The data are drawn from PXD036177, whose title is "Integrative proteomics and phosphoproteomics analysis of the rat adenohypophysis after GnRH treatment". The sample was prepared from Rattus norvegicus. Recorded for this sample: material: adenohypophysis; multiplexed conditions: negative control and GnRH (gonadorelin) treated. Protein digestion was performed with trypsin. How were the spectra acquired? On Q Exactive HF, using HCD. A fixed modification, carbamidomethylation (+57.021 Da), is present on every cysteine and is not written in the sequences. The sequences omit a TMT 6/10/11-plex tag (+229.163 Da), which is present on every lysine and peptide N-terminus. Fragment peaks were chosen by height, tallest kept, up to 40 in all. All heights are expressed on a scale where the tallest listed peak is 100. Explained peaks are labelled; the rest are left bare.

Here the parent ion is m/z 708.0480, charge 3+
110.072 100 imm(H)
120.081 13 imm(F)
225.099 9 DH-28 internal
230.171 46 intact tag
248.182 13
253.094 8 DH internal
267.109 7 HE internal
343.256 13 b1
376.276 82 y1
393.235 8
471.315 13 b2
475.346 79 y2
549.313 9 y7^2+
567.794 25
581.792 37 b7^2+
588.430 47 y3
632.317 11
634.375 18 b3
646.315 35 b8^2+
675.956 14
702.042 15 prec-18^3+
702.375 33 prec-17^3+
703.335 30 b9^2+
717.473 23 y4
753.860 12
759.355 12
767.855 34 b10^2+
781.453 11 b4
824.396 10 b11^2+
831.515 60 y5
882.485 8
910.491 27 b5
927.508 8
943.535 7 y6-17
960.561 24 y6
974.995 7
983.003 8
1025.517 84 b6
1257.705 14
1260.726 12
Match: LQYFEDHENEIVK
Chance of being right: 0.99
Lower-ranked matches: -
Mods: only the fixed ones
Cleavages seen: 12 of 12
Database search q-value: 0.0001
Species: Rattus norvegicus
Neutral mass: 2121.122 Da